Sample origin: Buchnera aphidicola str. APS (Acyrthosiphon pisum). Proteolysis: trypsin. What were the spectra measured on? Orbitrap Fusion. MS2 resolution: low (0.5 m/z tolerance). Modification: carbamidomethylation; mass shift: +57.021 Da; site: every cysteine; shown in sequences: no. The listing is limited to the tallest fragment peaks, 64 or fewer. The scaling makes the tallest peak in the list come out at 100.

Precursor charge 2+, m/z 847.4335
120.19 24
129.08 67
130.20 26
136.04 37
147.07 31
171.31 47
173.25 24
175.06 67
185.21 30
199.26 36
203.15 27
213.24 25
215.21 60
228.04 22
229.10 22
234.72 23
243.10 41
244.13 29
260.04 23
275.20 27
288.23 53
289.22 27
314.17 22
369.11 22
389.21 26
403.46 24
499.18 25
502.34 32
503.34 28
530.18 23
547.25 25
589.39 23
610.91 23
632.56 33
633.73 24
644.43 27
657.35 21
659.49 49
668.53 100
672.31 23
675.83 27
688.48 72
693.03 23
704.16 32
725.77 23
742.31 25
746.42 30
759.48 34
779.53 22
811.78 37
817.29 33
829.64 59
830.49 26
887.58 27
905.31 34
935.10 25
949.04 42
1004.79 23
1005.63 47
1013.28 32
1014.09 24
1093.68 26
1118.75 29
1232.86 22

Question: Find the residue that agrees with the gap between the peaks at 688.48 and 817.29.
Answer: Between the peaks lies a gap of 128.81, matching glutamate (E), for which the residue mass is 129.04.

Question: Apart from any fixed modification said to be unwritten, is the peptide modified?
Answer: Negative.

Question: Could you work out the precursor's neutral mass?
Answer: Applying (m/z − 1.00728) × 2 yields 1692.852 Da.

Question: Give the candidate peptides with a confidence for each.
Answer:
- AMMQNLSTESVINKK (0.99)

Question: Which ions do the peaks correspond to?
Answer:
m/z 129.08: y1-18
m/z 147.07: y1
m/z 175.06: a2
m/z 185.21: b2-18
m/z 203.15: b2
m/z 275.20: y2
m/z 389.21: y3
m/z 502.34: y4
m/z 672.31: b6-17
m/z 688.48: y6
m/z 746.42: y13(2+)
m/z 811.78: y14(2+)
m/z 817.29: y7
m/z 1005.63: y9
m/z 1093.68: b10
m/z 1118.75: y10
m/z 1232.86: y11

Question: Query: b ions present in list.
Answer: b2 and b10.